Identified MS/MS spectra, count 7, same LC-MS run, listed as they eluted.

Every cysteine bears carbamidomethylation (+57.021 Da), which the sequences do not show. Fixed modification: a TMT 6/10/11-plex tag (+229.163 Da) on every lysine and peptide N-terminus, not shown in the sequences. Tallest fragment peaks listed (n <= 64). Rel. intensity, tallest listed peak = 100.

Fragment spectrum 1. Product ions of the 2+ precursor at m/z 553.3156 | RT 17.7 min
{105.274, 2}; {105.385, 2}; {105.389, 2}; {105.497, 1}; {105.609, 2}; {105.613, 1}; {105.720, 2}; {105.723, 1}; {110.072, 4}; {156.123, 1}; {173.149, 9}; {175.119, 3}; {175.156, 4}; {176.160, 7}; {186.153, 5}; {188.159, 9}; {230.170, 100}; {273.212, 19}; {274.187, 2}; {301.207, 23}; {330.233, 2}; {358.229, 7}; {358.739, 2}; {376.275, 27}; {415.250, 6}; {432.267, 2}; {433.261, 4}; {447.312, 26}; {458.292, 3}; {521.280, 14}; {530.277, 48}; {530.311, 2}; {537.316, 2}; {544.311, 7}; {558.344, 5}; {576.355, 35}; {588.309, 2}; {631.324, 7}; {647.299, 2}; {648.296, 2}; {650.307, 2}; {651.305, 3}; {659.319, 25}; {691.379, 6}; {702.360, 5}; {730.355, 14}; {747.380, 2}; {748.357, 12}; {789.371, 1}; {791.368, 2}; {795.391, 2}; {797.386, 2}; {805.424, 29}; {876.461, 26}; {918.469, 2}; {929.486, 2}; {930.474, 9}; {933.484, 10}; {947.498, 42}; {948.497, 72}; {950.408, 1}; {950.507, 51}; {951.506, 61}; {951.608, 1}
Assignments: 376.275 -> y1 +K | 447.312 -> y2 +A | 576.355 -> y3 +E | 691.379 -> y4 +D | 805.424 -> y6 +GG | 301.207 -> b1 +A | 358.229 -> b2 +G | 415.250 -> b3 +G | 530.277 -> b4 +D | 659.319 -> b5 +E | 730.355 -> b6 +A | 558.344 -> y3-H2O | 273.212 -> a1 | 330.233 -> a2 | 631.324 -> a5 | 702.360 -> a6 | 544.311 -> precursor-H2O++ | 230.170 -> tag ion
Proposed peptide: AGGDEAK
Posterior probability: 99%
Next best: nothing close
Modified residues: only the fixed ones; Explained intensity: 50%; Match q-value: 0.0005; Stretches of unproven order: none

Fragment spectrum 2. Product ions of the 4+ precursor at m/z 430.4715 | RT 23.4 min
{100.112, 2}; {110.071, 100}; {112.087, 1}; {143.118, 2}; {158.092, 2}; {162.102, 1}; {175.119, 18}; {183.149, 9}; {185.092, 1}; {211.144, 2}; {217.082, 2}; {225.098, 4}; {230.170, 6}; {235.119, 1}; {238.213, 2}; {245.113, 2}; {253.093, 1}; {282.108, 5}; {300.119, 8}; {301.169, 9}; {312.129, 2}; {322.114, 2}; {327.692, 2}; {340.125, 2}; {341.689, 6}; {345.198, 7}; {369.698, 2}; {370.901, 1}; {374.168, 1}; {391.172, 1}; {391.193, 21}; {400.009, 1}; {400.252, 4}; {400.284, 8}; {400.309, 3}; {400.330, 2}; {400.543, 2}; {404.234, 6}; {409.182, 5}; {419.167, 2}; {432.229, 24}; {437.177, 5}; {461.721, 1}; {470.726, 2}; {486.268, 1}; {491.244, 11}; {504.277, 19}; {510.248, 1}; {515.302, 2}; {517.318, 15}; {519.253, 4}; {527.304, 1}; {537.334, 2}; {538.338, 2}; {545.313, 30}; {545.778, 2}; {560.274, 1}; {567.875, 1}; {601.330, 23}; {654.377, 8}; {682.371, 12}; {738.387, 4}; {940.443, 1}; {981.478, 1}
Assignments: 175.119 -> y1 +R | 391.193 -> y3 +SE | 504.277 -> y4 +L | 601.330 -> y5 +P | 301.169 -> y5++ | 738.387 -> y6 +H | 369.698 -> y6++ | 940.443 -> y8 +SD | 470.726 -> y8++ | 519.253 -> y9++ +P | 345.198 -> b1 +D | 432.229 -> b2 +S | 545.313 -> b3 +L | 682.371 -> b4 +H | 341.689 -> b4++ | 981.478 -> b7 +PSD | 491.244 -> b7++ | 158.092 -> y1-NH3 | 374.168 -> y3-NH3 | 486.268 -> y4-H2O | 461.721 -> y8-H2O++ | 510.248 -> y9-H2O++ | 527.304 -> b3-H2O | 404.234 -> a2 | 517.318 -> a3 | 654.377 -> a4 | 183.149 -> internal PL-CO | 185.092 -> internal PS | 211.144 -> internal PL | 217.082 -> internal SE | 225.098 -> internal DH-CO | 235.119 -> internal HP | 253.093 -> internal DH | 282.108 -> internal PSD-H2O | 300.119 -> internal PSD | 322.114 -> internal SDH-H2O | 340.125 -> internal SDH | 437.177 -> internal HPSD | 110.071 -> imm(H) | 112.087 -> imm(R-NH3) | 230.170 -> tag ion
Proposed peptide: DSLHPSDHPLSER
Posterior probability: 99%
Next best: nothing close
Modified residues: only the fixed ones; Explained intensity: 88%; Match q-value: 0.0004; Stretches of unproven order: S6-D7, S11-E12

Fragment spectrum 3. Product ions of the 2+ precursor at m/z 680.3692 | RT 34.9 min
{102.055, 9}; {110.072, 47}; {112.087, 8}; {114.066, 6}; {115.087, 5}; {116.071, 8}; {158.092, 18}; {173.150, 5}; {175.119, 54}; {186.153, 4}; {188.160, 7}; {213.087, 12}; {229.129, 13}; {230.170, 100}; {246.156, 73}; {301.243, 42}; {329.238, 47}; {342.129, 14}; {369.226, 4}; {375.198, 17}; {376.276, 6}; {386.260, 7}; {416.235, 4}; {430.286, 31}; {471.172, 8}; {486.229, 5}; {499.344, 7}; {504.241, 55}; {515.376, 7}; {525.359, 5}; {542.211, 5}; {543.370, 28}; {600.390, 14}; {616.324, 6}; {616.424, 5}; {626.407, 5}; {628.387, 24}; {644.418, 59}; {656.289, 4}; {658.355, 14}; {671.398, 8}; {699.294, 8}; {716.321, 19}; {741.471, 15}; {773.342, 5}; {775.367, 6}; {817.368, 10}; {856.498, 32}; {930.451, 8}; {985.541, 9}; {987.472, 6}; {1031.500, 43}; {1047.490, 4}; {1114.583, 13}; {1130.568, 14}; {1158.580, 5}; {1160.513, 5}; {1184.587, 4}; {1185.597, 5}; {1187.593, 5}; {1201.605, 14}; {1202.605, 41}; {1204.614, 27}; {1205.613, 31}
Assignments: 175.119 -> y1 +R | 246.156 -> y2 +A | 375.198 -> y3 +E | 504.241 -> y4 +E | 716.321 -> y6 +PD | 817.368 -> y7 +T | 930.451 -> y8 +L | 1031.500 -> y9 +T | 329.238 -> b1 +V | 430.286 -> b2 +T | 543.370 -> b3 +L | 644.418 -> b4 +T | 741.471 -> b5 +P | 856.498 -> b6 +D | 985.541 -> b7 +E | 1114.583 -> b8 +E | 158.092 -> y1-NH3 | 229.129 -> y2-NH3 | 486.229 -> y4-H2O | 699.294 -> y6-NH3 | 525.359 -> b3-H2O | 626.407 -> b4-H2O | 301.243 -> a1 | 515.376 -> a3 | 616.424 -> a4 | 213.087 -> internal PD | 342.129 -> internal PDE | 471.172 -> internal PDEE | 542.211 -> internal PDEEA | 102.055 -> imm(E) | 112.087 -> imm(R-NH3) | 230.170 -> tag ion
Proposed peptide: VTLTPDEEAR
Posterior probability: 99%
Next best: nothing close
Modified residues: only the fixed ones; Explained intensity: 69%; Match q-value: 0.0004; Stretches of unproven order: none

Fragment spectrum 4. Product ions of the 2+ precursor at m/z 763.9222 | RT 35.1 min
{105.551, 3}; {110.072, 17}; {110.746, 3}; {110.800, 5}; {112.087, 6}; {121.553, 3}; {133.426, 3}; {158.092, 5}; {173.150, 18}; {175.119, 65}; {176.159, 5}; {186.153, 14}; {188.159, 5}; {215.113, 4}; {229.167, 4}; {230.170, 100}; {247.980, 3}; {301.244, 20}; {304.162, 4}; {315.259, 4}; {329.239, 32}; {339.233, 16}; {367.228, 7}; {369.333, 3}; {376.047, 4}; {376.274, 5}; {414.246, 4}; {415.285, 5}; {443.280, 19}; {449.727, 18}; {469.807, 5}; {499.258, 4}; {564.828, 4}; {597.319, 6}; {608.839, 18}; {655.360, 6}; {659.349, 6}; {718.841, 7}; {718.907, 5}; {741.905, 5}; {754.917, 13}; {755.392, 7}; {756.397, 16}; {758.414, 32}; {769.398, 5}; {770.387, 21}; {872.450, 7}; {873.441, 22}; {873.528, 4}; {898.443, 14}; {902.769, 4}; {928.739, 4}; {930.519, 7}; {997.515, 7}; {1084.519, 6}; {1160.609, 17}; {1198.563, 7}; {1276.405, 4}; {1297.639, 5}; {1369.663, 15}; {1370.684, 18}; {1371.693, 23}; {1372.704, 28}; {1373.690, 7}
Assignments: 175.119 -> y1 +R | 304.162 -> y2 +E | 930.519 -> y8 | 1160.609 -> y10 +TE | 367.228 -> b1 +H | 597.319 -> b3 +TE | 769.398 -> b5 +TA | 898.443 -> b6 +E | 449.727 -> b6++ | 997.515 -> b7 +V | 499.258 -> b7++ | 158.092 -> y1-NH3 | 339.233 -> a1 | 754.917 -> precursor-H2O++ | 110.072 -> imm(H) | 112.087 -> imm(R-NH3) | 230.170 -> tag ion
Proposed peptide: HTETAEVLLER
Posterior probability: 99%
Next best: nothing close
Modified residues: only the fixed ones; Explained intensity: 41%; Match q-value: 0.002; Stretches of unproven order: T2-E3, T4-A5
Further peaks fit a co-eluting peptide: VNPDDVGGEALGR (2+, m/z 764.40): 443.280 -> b2 | 655.360 -> b4 | 659.349 -> y7 | 758.414 -> y8 | 770.387 -> b5 | 873.441 -> y9

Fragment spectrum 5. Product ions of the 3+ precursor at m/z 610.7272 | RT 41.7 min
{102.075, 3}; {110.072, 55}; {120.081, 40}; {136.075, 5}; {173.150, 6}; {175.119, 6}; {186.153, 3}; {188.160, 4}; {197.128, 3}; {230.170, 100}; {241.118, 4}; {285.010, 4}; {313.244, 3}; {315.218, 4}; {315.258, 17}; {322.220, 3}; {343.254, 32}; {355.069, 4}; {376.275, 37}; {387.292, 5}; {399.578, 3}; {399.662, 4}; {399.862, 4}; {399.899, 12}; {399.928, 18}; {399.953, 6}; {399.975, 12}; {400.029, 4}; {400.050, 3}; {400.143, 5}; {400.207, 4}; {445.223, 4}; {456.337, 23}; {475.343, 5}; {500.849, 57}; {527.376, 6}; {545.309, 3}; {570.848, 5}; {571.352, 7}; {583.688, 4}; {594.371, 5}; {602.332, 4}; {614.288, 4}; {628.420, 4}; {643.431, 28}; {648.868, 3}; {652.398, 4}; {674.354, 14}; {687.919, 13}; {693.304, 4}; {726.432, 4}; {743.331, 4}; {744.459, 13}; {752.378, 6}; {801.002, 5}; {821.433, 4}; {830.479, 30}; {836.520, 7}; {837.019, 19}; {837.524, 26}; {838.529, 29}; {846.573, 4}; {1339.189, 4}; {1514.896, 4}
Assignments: 376.275 -> y1 +K | 475.343 -> y2 +V | 643.431 -> y4 +PA | 322.220 -> y4++ | 500.849 -> y5++ +K | 652.398 -> y8++ +TSD | 687.919 -> y9++ +A | 744.459 -> y10++ +I | 343.254 -> b1 +L | 456.337 -> b2 +I | 527.376 -> b3 +A | 628.420 -> b4 +T | 830.479 -> b6 +SD | 594.371 -> b7++ +K | 315.258 -> a1 | 230.170 -> tag ion
Proposed peptide: LIATSDKPAVK
Posterior probability: 99%
Next best: nothing close
Modified residues: only the fixed ones; Explained intensity: 49%; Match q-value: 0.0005; Stretches of unproven order: S5-D6, P8-A9

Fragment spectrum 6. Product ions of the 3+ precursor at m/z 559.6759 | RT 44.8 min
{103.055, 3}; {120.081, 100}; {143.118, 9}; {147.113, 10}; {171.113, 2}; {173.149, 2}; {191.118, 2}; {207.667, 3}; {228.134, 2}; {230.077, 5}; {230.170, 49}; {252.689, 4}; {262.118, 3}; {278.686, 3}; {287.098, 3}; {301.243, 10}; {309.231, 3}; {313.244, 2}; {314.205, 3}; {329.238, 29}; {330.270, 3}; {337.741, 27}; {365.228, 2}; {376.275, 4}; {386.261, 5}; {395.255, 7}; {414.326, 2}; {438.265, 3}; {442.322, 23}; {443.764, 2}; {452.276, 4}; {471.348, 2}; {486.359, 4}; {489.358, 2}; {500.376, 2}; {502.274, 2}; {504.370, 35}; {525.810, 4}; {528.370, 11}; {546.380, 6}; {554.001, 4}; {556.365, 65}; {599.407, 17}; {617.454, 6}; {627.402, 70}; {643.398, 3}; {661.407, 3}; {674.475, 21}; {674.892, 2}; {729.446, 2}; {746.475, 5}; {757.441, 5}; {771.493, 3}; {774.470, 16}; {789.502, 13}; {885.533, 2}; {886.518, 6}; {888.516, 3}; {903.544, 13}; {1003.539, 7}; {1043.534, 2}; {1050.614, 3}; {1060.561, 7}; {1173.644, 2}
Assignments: 376.275 -> y1 +K | 489.358 -> y2 +L | 774.470 -> y5 +GMP | 442.322 -> b2 +LV | 556.365 -> b3 +N | 903.544 -> b6 +IFS | 471.348 -> y2-H2O | 757.441 -> y5-NH3 | 885.533 -> b6-H2O | 886.518 -> b6-NH3 | 414.326 -> a2 | 528.370 -> a3 | 554.001 -> precursor-NH3+++ | 120.081 -> imm(F) | 230.170 -> tag ion
Proposed peptide: LVNIFSGMPLK
Posterior probability: 90%
Next best: nothing close
Modified residues: only the fixed ones; Explained intensity: 45%; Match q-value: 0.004; Stretches of unproven order: L1-V2, I4-S6, G7-P9

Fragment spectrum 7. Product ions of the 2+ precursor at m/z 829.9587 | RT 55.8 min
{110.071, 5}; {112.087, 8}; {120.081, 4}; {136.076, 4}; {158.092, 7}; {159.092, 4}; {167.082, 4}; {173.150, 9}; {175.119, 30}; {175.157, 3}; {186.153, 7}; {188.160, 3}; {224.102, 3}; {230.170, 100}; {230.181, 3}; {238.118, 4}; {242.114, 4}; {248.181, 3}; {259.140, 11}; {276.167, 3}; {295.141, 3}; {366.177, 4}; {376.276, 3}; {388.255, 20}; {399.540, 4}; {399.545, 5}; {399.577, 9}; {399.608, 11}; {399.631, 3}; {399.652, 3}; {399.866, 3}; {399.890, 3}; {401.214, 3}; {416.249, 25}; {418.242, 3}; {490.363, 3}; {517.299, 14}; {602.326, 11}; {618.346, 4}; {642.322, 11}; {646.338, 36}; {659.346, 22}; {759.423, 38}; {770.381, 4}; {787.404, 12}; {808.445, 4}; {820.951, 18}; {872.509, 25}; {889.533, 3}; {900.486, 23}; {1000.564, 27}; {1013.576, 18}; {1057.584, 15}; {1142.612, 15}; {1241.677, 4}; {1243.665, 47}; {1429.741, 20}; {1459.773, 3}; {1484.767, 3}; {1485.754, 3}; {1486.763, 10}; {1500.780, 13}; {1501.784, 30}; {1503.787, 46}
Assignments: 175.119 -> y1 +R | 276.167 -> y2 +T | 418.242 -> y4 +AA | 602.326 -> y6 +PS | 659.346 -> y7 +G | 787.404 -> y8 +Q | 900.486 -> y9 +L | 1013.576 -> y10 +L | 1142.612 -> y11 +E | 1243.665 -> y12 +T | 416.249 -> b1 +W | 517.299 -> b2 +T | 646.338 -> b3 +E | 759.423 -> b4 +L | 872.509 -> b5 +L | 1000.564 -> b6 +Q | 1057.584 -> b7 +G | 1241.677 -> b9 +PS | 158.092 -> y1-NH3 | 259.140 -> y2-NH3 | 401.214 -> y4-NH3 | 642.322 -> y7-NH3 | 770.381 -> y8-NH3 | 388.255 -> a1 | 618.346 -> a3 | 820.951 -> precursor-H2O++ | 224.102 -> internal GPS-H2O | 242.114 -> internal GPS | 112.087 -> imm(R-NH3) | 159.092 -> imm(W) | 230.170 -> tag ion
Proposed peptide: WTELLQGPSAATR
Posterior probability: 99%
Next best: nothing close
Modified residues: only the fixed ones; Explained intensity: 70%; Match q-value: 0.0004; Stretches of unproven order: P8-S9

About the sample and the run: Source species: Rattus norvegicus. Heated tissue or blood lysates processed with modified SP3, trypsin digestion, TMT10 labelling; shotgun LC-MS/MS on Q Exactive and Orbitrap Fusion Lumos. Digestion of the proteins employed trypsin. For these spectra the fragmentation method was HCD.